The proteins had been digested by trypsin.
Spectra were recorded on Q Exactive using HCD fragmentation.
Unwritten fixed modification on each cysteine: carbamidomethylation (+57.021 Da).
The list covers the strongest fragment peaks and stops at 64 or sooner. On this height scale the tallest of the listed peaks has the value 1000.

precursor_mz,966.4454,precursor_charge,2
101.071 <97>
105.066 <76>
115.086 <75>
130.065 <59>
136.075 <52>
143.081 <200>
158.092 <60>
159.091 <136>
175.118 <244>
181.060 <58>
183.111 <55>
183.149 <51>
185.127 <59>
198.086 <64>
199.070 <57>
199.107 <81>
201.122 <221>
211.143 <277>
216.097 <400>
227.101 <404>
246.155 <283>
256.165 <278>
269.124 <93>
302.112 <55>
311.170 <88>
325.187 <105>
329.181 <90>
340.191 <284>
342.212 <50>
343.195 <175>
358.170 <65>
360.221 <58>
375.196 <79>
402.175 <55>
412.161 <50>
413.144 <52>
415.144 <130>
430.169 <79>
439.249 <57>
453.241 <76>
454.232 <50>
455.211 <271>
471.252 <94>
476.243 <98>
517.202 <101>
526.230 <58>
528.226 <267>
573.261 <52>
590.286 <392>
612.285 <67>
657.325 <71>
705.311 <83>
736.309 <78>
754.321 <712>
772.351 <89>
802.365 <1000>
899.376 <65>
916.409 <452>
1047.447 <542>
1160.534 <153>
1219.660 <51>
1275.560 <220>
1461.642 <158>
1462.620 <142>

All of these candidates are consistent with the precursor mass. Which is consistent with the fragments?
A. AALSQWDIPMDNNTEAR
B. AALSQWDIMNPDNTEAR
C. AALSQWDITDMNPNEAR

B.

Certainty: high
Peak assignments: 802.365 is y7, 1047.447 is y9, 916.409 is y8, 216.097 is internal SQ, 590.286 is y5, 246.155 is y2, 256.165 is b3, 175.118 is y1, 201.122 is internal LS, 1275.560 is y11, 143.081 is b2, 343.195 is b4, 1461.642 is y12, 1160.534 is y10, 159.091 is imm W, 325.187 is b4-H2O, 517.202 is internal SQWD, 476.243 is y4, 101.071 is imm Q, 471.252 is b5, 329.181 is internal LSQ, 772.351 is b7, 311.170 is internal LSQ-H2O, 705.311 is y6, 430.169 is internal QWD, 375.196 is y3, 453.241 is b5-H2O, 115.086 is a2, 657.325 is b6, 358.170 is y3-NH3, 899.376 is y8-NH3, 198.086 is internal SQ-H2O, 158.092 is y1-NH3, 185.127 is internal AL, 402.175 is internal SQW, 302.112 is internal WD, 183.111 is internal LS-H2O, 573.261 is y5-NH3, 454.232 is b5-NH3